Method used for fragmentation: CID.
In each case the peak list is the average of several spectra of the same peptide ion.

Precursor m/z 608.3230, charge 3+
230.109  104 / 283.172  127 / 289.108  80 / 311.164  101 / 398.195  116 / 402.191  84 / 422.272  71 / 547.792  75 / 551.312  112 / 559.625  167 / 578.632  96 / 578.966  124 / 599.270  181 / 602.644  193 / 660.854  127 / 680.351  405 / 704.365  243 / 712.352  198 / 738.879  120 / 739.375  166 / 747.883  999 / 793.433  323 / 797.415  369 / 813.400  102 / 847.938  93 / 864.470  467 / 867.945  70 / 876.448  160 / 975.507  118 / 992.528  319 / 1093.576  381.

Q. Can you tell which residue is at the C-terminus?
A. K, that is, lysine.

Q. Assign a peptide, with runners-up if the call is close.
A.
  AGTVSSNITQAIEEFKK: 0.99

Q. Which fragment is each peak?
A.
y13++	747.883
y7	864.470
y5	680.351
y9	1093.576
y14++	797.415
y6	793.433
y8	992.528
y12++	704.365
b8-H2O	712.352
precursor-NH3+++	602.644
b7-H2O	599.270
y13-NH3++	739.375
y16++	876.448
y11++	660.854
y13-H2O++	738.879
y8-NH3	975.507
b5-H2O	398.195
y4	551.312
b3	230.109
b9-H2O	813.400
b4-H2O	311.164
y15++	847.938
internal SSNI	402.191
internal SSN	289.108
y3	422.272

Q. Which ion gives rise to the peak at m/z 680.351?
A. The peak at m/z 680.351 is the ion y5, which here means the last 5 residues (EEFKK), charge 1+.